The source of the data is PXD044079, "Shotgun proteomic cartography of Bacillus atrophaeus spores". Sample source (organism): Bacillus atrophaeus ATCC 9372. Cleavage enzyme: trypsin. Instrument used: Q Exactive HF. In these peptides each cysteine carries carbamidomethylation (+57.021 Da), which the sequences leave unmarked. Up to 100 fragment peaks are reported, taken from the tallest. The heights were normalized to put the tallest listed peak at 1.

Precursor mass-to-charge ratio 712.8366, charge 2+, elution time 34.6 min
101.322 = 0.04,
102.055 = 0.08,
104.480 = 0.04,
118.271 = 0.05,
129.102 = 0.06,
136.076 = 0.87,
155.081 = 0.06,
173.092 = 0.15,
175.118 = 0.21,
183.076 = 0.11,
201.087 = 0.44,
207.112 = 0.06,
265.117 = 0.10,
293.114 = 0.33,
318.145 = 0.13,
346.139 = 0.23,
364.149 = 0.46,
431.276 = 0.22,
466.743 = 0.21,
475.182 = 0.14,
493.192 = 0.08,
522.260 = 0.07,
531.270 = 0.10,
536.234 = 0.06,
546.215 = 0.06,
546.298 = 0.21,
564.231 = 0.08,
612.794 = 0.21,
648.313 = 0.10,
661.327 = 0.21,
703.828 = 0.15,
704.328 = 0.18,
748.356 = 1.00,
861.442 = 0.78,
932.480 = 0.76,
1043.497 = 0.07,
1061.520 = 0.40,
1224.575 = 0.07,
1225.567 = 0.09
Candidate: EAYEALSDDQKR (prob. 99%)
Mods: none
Error: +0.5 ppm
Backbone bonds with an ion: 10 of 11
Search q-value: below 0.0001
Protein: Chaperone protein DnaJ (dnaJ, A0ABM5LZD0)
Residues: 51-62
Species: Bacillus atrophaeus
Stretches of unproven order: Q10-K11
Annotated peaks: {"a1": 102.055, "imm Y": 136.076, "a2": 173.092, "y1": 175.118, "b2-H2O": 183.076, "b2": 201.087, "internal YE-CO": 265.117, "internal YE": 293.114, "b3-H2O": 346.139, "b3": 364.149, "y3": 431.276, "y8^2+": 466.743, "b4-H2O": 475.182, "b4": 493.192, "y9-H2O^2+": 522.260, "y9^2+": 531.270, "a5": 536.234, "b5-H2O": 546.215, "y4": 546.298, "b5": 564.231, "y10^2+": 612.794, "y11^2+": 648.313, "y5": 661.327, "precursor-H2O^2+": 703.828, "precursor-NH3^2+": 704.328, "y6": 748.356, "y7": 861.442, "y8": 932.480, "y9-H2O": 1043.497, "y9": 1061.520, "y10": 1224.575}